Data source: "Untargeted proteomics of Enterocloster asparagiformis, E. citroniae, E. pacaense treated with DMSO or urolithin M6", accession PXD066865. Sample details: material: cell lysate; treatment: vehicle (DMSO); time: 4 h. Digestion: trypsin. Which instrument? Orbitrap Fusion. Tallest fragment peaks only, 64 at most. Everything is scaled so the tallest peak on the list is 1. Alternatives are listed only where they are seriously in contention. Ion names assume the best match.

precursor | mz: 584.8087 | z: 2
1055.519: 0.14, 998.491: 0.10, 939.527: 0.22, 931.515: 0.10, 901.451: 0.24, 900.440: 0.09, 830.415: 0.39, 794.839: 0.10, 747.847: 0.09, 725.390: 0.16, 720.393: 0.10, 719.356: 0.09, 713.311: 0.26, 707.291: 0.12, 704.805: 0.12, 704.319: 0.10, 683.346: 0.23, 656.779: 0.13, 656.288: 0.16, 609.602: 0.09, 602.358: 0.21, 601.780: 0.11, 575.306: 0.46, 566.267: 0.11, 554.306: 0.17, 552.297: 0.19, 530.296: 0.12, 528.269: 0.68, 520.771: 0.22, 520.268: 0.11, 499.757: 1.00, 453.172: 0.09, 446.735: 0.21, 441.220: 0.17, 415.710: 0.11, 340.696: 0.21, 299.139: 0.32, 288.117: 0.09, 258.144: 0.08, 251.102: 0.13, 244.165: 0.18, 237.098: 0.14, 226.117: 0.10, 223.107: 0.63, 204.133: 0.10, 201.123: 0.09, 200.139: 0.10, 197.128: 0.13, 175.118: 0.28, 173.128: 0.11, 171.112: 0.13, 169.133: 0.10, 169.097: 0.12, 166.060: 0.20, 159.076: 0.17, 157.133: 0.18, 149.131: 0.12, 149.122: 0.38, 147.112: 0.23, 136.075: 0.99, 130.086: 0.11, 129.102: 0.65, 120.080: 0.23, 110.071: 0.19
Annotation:
ion	m/z
y1	175.12
y3	441.22
y4	554.31
y5	683.35
y6	830.42
y6 2+	415.71
y7	901.45
y8	998.49
y8 2+	499.76
y9	1055.52
y9 2+	528.27
b2	171.11
internal-GPA	226.12
H immonium	110.07
F immonium	120.08
Sequences that fit:
* IGPAFELHER [99%]
Monoisotopic mass: 1167.6037 Da
Precursor error: -0.7 ppm
Explained intensity: 31%
Protein match: Diaminopimelate epimerase (dapF, A0AA41K3Z4)
Position in protein: 169-178
Measured neutral mass: 1167.603 Da
Residues whose order the peaks leave open: H8-E9